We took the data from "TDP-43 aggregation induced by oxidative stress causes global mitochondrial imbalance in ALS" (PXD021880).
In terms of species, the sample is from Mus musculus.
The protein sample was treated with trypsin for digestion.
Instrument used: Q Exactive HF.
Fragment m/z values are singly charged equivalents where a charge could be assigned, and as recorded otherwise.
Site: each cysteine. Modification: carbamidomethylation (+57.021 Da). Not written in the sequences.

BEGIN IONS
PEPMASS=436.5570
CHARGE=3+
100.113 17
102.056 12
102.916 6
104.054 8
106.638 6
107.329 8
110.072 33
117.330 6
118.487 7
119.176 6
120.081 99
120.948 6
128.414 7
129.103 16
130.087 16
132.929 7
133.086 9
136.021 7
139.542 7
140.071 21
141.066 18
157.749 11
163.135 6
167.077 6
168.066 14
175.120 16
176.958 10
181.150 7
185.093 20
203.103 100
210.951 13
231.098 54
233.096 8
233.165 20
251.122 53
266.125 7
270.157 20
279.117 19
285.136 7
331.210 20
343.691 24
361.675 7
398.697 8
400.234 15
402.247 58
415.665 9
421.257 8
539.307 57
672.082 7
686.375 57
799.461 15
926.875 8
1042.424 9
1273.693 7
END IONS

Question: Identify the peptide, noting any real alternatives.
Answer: TEMFLFHAVGR
Estimated probability: 99%

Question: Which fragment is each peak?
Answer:
102.056 → imm E
104.054 → imm M
110.072 → imm H
120.081 → imm F
175.120 → y1
203.103 → a2
231.098 → b2
251.122 → internal MF-CO
270.157 → y5^2+
279.117 → internal MF
285.136 → internal FH
331.210 → y3
343.691 → y6^2+
400.234 → y7^2+
402.247 → y4
539.307 → y5
686.375 → y6
799.461 → y7

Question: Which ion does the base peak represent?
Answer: The peak at m/z 203.103 belongs to a2, i.e. the first 2 residues (TE), charge 1+, minus CO.

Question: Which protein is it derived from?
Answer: Zinc finger CCCH-type antiviral protein 1 (Zc3hav1, Q3UPF5), residues 872 to 882.